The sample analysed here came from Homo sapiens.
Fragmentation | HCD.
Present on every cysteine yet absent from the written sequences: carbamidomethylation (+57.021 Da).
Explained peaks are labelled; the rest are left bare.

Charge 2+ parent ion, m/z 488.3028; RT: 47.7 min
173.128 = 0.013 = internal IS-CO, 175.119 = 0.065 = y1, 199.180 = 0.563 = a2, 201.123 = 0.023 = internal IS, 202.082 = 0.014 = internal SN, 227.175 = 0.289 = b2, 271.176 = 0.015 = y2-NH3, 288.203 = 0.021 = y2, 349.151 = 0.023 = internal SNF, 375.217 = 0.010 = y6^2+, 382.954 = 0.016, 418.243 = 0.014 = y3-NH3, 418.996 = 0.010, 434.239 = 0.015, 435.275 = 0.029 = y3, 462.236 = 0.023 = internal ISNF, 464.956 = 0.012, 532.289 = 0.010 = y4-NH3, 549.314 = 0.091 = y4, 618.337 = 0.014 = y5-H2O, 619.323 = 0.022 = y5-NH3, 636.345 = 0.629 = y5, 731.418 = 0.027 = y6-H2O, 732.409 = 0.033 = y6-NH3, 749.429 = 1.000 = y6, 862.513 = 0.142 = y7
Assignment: LLISNFIR 0.99
Modifications: none
Chemical formula: C46H78N12O11
Calculated monoisotopic mass: 974.5913 Da
Intensity explained: 98%
Bonds covered: 7 of 7
Neutral mass: 974.591 Da